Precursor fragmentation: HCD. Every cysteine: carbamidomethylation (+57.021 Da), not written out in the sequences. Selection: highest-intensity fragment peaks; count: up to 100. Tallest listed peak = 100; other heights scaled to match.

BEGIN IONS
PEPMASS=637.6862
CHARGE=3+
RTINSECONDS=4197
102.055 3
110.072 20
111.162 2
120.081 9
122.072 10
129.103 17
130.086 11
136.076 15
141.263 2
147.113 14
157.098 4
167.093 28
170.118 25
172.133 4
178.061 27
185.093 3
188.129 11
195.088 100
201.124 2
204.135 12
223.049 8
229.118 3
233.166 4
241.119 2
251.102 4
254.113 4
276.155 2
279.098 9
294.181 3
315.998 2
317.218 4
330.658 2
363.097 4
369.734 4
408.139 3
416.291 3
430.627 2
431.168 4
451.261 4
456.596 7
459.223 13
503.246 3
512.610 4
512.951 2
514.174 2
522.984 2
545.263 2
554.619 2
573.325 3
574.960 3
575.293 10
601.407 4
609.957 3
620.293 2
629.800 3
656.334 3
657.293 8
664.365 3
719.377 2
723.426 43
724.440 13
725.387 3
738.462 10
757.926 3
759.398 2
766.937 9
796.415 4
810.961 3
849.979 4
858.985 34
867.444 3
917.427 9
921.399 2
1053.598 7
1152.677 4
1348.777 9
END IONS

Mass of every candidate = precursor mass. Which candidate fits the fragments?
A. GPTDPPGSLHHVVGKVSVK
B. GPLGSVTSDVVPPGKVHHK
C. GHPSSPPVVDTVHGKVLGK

C, namely GHPSSPPVVDTVHGKVLGK.

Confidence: 0.99
Fragment annotation: 110.072 = Imm-H | 129.103 = y1-H2O | 130.086 = y1-NH3 | 147.113 = y1 | 157.098 = int PS-CO | 167.093 = a2 | 185.093 = int PS | 195.088 = b2 | 201.124 = int TV | 204.135 = y2 | 294.181 = int PPV | 317.218 = y3 | 330.658 = b7++ | 369.734 = y7++ | 416.291 = y4 | 601.407 = y6 | 723.426 = y14++ | 738.462 = y7 | 757.926 = y15-H2O++ | 766.937 = y15++ | 849.979 = y17-H2O++ | 858.985 = y17++ | 1053.598 = y10 | 1152.677 = y11 | 1348.777 = y13